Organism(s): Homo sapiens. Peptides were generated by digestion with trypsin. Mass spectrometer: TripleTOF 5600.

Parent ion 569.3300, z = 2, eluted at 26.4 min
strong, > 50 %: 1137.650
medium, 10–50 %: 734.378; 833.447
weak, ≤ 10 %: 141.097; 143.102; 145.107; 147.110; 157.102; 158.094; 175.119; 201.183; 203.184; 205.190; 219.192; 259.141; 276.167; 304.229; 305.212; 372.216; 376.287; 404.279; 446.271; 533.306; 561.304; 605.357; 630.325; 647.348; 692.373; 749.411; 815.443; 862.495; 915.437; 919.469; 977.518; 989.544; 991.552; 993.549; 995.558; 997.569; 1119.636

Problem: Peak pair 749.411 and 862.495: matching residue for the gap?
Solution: With a residue mass of 113.084, leucine or isoleucine (L/I) matches the gap of 113.084.

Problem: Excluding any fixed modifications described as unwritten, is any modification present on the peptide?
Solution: Yes. The peptide carries the following: an iTRAQ 8-plex tag on the N-terminus.

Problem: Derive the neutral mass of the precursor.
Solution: The neutral mass is 1136.645 Da, from (m/z − 1.00728) × 2.

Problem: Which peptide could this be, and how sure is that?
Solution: [iTRAQ8plex]-VSNSGITR
Probability: 99%

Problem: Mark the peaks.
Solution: 158.094 is y1-NH3+; 175.119 is y1+; 259.141 is y2-NH3+; 276.167 is y2+; 305.212 is intact tag; 376.287 is a1+; 404.279 is b1+; 446.271 is y4+; 533.306 is y5+; 605.357 is b3+; 630.325 is y6-NH3+; 647.348 is y6+; 734.378 is y7+; 749.411 is b5+; 862.495 is b6+; 1137.650 is parent+

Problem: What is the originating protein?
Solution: T-complex protein 1 subunit delta (CCT4, P50991), residues 233 to 240.

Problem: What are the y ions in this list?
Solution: y1, y2, y4, y5, y6 and y7.

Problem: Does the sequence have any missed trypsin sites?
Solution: No missed sites.